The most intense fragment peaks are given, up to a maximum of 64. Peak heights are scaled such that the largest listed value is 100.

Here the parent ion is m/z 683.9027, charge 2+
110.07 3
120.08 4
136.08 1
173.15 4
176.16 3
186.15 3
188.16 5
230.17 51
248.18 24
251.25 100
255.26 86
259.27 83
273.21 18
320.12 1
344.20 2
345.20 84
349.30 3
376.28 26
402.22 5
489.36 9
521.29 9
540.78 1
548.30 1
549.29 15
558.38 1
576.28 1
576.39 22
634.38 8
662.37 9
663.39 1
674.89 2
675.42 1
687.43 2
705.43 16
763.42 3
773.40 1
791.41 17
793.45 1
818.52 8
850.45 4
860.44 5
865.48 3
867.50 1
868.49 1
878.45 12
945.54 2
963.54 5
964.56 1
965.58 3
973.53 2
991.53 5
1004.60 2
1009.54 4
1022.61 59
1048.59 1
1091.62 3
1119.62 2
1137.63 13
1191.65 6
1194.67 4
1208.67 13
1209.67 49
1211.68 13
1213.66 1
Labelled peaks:
- imm. F, 120.08
- cleaved tag, 230.17
- b1, 345.20
- y1, 376.28
- b2, 402.22
- y2, 489.36
- a3, 521.29
- b3, 549.29
- y3-H2O, 558.38
- y3, 576.39
- a4, 634.38
- b4, 662.37
- p-H2O++, 674.89
- y4-H2O, 687.43
- y4, 705.43
- a5, 763.42
- b5-H2O, 773.40
- b5, 791.41
- y5, 818.52
- a6, 850.45
- b6-H2O, 860.44
- b6, 878.45
- y6, 965.58
- b7-H2O, 973.53
- b7, 991.53
- y7-H2O, 1004.60
- y7, 1022.61
Possible identities: {"(tmt)-N(deam)GFIQ(deam)SLK(tmt)": "99%"}
Modified residues: a TMT 6/10/11-plex tag on the N-terminus, deamidation on N1, deamidation on Q5 and a TMT 6/10/11-plex tag on K8
Formula: C57[13C]8H105N11[15N]2O18
Mass error: -0.1 ppm
Bonds covered: 7 of 7
Species: Staphylococcus aureus

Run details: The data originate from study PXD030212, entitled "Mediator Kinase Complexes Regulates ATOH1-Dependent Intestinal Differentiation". Derived from Mus musculus. Conditions of this sample: material: small intestinal organoids. The protein sample was treated with trypsin for digestion. Analysis was carried out on Orbitrap Exploris 480.